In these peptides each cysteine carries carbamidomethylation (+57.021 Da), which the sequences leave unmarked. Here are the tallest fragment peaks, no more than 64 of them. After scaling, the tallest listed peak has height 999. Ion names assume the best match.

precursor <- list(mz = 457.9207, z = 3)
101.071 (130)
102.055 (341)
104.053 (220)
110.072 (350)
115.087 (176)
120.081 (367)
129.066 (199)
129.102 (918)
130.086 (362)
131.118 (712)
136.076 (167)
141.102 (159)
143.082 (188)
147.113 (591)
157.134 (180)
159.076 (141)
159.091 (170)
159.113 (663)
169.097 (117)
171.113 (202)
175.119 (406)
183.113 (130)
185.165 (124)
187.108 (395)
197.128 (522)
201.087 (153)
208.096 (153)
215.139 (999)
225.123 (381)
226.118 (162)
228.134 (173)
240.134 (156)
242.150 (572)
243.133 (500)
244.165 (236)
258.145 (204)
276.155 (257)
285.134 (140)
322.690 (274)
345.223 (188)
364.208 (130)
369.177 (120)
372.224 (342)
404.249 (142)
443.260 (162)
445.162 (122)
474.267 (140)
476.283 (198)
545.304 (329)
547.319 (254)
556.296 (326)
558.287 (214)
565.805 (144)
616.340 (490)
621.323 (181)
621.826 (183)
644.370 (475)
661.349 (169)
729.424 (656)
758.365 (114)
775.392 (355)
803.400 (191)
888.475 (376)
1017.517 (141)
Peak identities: 101.071 = imm. Q, 102.055 = imm. E, 129.102 = y1-H2O, 130.086 = y1-NH3, 147.113 = y1, 225.123 = b2-NH3, 242.150 = b2, 258.145 = y2-H2O, 276.155 = y2, 404.249 = y3, 565.805 = y9 2+, 621.323 = y10-NH3 2+, 621.826 = y10-NH3 2+ iso1, 661.349 = y5, 758.365 = y6-NH3, 775.392 = y6, 888.475 = y7, 1017.517 = y8
Likeliest peptide: LQLELNQEKEK
Match probability: 0.99
PTMs: none | Matched intensity: 30% | Residues the ladder does not order: L1-Q2, Q7-E8

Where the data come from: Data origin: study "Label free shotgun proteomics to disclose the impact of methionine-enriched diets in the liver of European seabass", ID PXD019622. Taxon: Dicentrarchus labrax. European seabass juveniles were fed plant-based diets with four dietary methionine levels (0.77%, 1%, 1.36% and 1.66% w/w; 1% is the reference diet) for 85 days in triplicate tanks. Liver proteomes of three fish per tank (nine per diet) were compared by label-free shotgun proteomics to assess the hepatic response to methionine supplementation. Sample conditions: material: liver; time: 85 days of feeding. The digesting enzyme was trypsin. MS instrument: Q Exactive.